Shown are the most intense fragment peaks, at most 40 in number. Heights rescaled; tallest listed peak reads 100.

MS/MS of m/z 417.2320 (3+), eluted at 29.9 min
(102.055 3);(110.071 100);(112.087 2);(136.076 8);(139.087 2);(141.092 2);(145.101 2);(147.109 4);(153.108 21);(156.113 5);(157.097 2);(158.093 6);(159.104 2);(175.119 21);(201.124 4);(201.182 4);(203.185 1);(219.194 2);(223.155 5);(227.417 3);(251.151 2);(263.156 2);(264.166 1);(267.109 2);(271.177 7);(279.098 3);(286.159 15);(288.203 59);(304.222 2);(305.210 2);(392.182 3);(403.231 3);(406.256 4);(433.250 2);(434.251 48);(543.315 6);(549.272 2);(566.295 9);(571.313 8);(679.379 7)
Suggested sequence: [iTRAQ8plex]-EHIYDLR (confidence 99%)
PTMs: an iTRAQ 8-plex tag on the N-terminus
Formula: C49[13C]7H88N15[15N]O16
Theoretical neutral mass: 1248.6769 Da
Cleavages seen: 6 of 6
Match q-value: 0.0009
Neutral mass: 1248.674 Da
Residues whose order the peaks leave open: none
Fragment annotation:
- y(1), 175.119
- y(2), 288.203
- y(3), 403.231
- y(4), 566.295
- y(5), 679.379
- b(1), 434.251
- b(2), 571.313
- b(2)^2, 286.159
- y(1)-NH3, 158.093
- y(2)-NH3, 271.177
- y(4)-NH3, 549.272
- a(1), 406.256
- a(2), 543.315
- internal HI-CO, 223.155
- internal HI, 251.151
- internal YD, 279.098
- internal IYD, 392.182
- imm E, 102.055
- imm H, 110.071
- imm R-NH3, 112.087
- imm Y, 136.076

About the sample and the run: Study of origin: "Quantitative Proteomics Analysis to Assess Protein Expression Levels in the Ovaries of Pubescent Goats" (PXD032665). Species: Capra hircus. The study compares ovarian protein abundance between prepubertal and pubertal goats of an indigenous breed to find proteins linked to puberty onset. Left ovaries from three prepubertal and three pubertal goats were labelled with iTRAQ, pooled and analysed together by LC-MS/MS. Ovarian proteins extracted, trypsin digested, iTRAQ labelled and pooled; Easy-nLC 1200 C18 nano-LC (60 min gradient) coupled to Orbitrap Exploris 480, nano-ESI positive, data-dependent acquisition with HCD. Digest: trypsin.